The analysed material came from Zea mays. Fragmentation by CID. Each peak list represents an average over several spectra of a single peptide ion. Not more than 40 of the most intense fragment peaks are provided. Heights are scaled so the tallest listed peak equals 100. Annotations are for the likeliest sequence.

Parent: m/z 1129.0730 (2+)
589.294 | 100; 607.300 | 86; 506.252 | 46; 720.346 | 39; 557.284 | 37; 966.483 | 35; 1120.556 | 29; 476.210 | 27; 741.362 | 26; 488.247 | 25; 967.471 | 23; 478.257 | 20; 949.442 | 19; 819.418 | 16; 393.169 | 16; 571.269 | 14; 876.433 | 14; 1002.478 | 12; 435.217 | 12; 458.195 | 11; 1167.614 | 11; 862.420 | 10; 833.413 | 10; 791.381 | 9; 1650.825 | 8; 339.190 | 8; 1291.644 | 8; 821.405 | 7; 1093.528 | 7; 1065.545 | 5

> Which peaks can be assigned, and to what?
  557.284 y5
  720.346 y6
  819.418 y7
  966.483 y8
  1065.545 y9
  1650.825 y16
  876.433 y17++
  393.169 b4
  506.252 b5
  607.300 b6
  791.381 b8
  862.420 b9
  949.442 b10
  1291.644 b14
  488.247 b5-H2O
  589.294 b6-H2O
  1002.478 b11-H2O
  478.257 a5
  1120.556 p-NH3++
  967.471 y8 isotope

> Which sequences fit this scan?
* YSAALTPSASAATVFVYPSEPK (firm, 99%)

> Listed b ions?
b4, b5, b6, b8, b9, b10 and b14.

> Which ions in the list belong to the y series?
y5, y6, y7, y8, y9, y16 and y17.